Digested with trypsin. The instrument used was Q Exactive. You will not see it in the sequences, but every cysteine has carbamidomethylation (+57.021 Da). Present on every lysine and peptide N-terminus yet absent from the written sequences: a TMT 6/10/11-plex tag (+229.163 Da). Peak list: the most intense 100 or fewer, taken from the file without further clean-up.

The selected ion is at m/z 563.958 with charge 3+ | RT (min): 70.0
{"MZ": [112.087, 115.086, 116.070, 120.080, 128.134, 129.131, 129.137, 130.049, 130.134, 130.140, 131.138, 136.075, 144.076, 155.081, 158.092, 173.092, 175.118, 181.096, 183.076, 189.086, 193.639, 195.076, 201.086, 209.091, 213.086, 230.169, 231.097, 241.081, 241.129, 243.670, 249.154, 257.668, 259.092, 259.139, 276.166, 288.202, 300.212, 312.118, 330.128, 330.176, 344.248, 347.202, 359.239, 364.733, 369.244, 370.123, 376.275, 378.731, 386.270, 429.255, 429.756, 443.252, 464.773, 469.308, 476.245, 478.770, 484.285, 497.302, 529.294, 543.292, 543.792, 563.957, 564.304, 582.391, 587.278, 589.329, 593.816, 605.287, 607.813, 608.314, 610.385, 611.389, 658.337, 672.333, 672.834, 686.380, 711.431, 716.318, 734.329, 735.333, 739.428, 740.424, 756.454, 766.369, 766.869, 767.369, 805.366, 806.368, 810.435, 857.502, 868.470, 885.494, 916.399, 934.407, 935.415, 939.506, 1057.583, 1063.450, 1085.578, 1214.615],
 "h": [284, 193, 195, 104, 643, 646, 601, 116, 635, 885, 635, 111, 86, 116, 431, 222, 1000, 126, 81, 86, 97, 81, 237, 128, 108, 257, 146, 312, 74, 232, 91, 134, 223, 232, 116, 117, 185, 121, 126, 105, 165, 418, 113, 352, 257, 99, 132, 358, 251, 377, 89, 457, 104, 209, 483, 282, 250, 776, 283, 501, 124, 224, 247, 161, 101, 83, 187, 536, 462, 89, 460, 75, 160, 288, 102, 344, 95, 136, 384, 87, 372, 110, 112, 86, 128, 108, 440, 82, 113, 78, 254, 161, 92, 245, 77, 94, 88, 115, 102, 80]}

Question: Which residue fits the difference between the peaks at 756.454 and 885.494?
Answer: The two peaks differ by 129.040; this matches glutamate (E), residue mass 129.043.

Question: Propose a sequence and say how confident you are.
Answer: RQLEEAEEEATR
Match probability: 99%

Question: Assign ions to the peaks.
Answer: 112.087 immonium R-17, 128.134 reporter, 129.131 reporter, 129.137 reporter, 130.134 reporter, 130.140 reporter, 131.138 reporter, 155.081 internal-AT-18, 158.092 y1-17, 173.092 internal-AT, 175.118 y1, 183.076 internal-EA-18, 193.639 b1^2, 201.086 internal-EA, 230.169 tag ion, 231.097 internal-EE-28, 241.081 internal-EE-18, 249.154 b2-17^2, 257.668 b2^2, 259.092 internal-EE, 259.139 y2-17, 276.166 y2, 312.118 internal-EEA-18, 330.128 internal-EEA, 330.176 y3-17, 347.202 y3, 378.731 b4^2, 386.270 b1, 443.252 b5^2, 476.245 y4, 478.770 b6^2, 497.302 b2-17, 543.292 b7^2, 543.792 b7^2 isotope, 563.957 precursor^3, 587.278 y5-18, 605.287 y5, 607.813 b8^2, 608.314 b8^2 isotope, 610.385 b3-17, 611.389 b3-17 isotope, 672.333 b9^2, 672.834 b9^2 isotope, 716.318 y6-18, 734.329 y6, 735.333 y6 isotope, 739.428 b4-17, 740.424 b4-17 isotope, 756.454 b4, 805.366 y7, 806.368 y7 isotope, 857.502 a5, 868.470 b5-17, 885.494 b5, 916.399 y8-18, 934.407 y8, 935.415 y8 isotope, 939.506 b6-17, 1057.583 a7, 1063.450 y9, 1085.578 b7, 1214.615 b8

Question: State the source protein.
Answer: Myosin-10 (MYH10, P35580), residues 1884 to 1895.

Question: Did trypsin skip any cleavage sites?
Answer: 1 left uncut: after R1.

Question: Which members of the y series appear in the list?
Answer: y1, y2, y3, y4, y5, y6, y7, y8 and y9.